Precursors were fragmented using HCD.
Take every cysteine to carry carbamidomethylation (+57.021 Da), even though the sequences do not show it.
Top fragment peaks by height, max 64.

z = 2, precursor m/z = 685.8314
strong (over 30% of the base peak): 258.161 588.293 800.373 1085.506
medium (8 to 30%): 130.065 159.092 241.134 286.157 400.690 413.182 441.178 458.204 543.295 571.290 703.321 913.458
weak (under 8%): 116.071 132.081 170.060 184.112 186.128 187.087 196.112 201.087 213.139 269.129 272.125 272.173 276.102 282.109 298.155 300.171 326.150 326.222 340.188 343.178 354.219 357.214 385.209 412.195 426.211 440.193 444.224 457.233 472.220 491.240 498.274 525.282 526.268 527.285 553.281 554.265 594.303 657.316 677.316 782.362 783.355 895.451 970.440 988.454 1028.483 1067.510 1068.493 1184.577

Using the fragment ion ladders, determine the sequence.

Precursor neutral mass is 1369.648 Da (m/z 685.8314, charge state 2+).

y ladder as read from the C-terminus, with water plus a proton (19.018) as the base:
y1 116.071: +97.053 = P
y2 276.102: +160.031 = C(+57.02)
y 588.293: +312.191 = maybe R + R
y 703.321: +115.028 = maybe D
y 800.373: +97.052 = P
y 913.458: +113.085 = L/I
y 1028.483: +115.025 = D
y 1085.506: +57.023 = G
y 1184.577: +99.071 = V
MH+ exceeds the last y ion by 186.08, corresponding to W

Start at 1.007 (a proton) and follow the b series from the N-terminus:
b2 286.157: +285.150 = perhaps E + R, or V + W (order unknown)
b3 343.178: +57.021 = G
b4 458.204: +115.026 = D
b5 571.290: +113.086 = L/I

That gives WVGDLP[115.028][312.191]CP; these steps do not settle the rest. L stands for leucine or isoleucine, which have the same mass.

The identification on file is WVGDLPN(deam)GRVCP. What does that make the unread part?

N(deam) weighs 115.027, for the gap of 115.028.
GRV weighs 312.191, for the gap of 312.191.
Its calculated mass is 1369.645 Da, and the precursor gives 1369.648.

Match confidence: very strong, 99%
Peak assignments: 116.071 y1, 276.102 y2, 588.293 y5, 703.321 y6, 800.373 y7, 400.690 y7++, 913.458 y8, 457.233 y8++, 1028.483 y9, 1085.506 y10, 1184.577 y11, 286.157 b2, 343.178 b3, 458.204 b4, 571.290 b5, 440.193 b4-H2O, 553.281 b5-H2O, 258.161 a2, 543.295 a5, 677.316 precursor-NH3++, 272.125 internal VGD, 385.209 internal VGDL, 426.211 internal PN(deam)GR, 525.282 internal PN(deam)GRV, 159.092 imm. W